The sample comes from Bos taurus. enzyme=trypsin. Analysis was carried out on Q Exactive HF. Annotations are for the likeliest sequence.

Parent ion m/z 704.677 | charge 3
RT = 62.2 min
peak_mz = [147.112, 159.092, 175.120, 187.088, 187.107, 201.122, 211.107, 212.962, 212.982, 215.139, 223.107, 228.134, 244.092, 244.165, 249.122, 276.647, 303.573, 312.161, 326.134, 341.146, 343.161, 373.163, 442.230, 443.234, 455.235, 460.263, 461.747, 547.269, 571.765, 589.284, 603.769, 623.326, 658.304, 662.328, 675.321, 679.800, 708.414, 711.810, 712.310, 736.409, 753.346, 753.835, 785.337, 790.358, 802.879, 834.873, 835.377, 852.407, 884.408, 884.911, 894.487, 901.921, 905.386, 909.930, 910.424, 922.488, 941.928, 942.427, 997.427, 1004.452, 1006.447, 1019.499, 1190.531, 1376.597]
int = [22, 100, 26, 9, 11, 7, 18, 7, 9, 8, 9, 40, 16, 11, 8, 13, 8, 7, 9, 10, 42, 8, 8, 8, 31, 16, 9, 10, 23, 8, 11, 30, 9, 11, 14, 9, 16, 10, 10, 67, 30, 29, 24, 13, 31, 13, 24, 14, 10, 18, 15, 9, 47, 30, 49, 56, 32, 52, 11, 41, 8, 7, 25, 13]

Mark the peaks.
147.112 [y1 +K]; 547.269 [y5]; 675.321 [y6 +Q]; 790.358 [y7 +D]; 905.386 [y8 +N[+0.9840]]; 1004.452 [y9 +V]; 1190.531 [y10 +W]; 1376.597 [y11 +W]; 455.235 [b4]; 276.647 [b5²⁺ +P]; 623.326 [b6 +A]; 312.161 [b6²⁺]; 736.409 [b7 +L]; 922.488 [b8 +W]; 461.747 [b8²⁺]; 658.304 [y6-NH3]; 679.800 [y11-H2O²⁺]; 802.879 [b14-H2O²⁺]; 708.414 [a7]; 894.487 [a8]; 244.092 [internal DQ]; 373.163 [internal WW]; 159.092 [immonium W]

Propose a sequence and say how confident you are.
RSPNPALWWVN[+0.9840]DQGDEVK (prob. 99%)